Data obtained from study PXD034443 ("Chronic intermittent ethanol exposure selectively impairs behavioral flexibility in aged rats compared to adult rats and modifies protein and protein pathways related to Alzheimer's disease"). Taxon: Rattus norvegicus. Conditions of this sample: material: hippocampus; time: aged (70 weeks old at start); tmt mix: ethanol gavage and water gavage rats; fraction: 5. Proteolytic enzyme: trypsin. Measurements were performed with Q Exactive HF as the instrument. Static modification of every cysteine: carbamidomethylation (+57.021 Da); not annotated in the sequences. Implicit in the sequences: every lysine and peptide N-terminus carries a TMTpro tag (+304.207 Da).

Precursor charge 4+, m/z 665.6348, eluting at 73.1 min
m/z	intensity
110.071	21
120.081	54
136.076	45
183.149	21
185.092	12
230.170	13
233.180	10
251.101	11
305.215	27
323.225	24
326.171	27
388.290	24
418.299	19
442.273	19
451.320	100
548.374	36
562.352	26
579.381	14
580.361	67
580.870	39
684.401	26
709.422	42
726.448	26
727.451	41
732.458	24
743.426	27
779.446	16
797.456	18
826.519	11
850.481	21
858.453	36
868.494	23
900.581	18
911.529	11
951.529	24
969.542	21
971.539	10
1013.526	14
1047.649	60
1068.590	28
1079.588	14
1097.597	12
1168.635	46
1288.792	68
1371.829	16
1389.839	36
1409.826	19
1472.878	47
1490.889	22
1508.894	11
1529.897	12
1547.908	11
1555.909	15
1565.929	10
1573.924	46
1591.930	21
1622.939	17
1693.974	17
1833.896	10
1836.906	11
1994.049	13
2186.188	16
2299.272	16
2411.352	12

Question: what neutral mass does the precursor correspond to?
2658.510 Da. Working: subtract the proton mass 1.00728 from the m/z, then multiply by 4.

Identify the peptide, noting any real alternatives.
KYFLQTTTPLDYEK [high, 99%]

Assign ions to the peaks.
120.081: immonium F; 136.076: immonium Y; 305.215: cleaved tag; 326.171: int PLD; 451.320: y1; 562.352: y2-H2O; 580.361: y2; 580.870: b4(2+); 743.426: y3; 858.453: y4; 900.581: b2; 971.539: y5; 1047.649: b3; 1068.590: y6; 1288.792: b5; 1371.829: b6-H2O; 1389.839: b6; 1472.878: b7-H2O; 1490.889: b7; 1573.924: b8-H2O; 1591.930: b8

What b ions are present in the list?
b2, b3, b4, b5, b6, b7 and b8.

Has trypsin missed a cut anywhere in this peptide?
1 missed, following K1.

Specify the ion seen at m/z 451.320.
m/z 451.320 is y1: the last residue (K), charge 1+.

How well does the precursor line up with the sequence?
Error +0.4 ppm vs. calculated m/z 665.6345.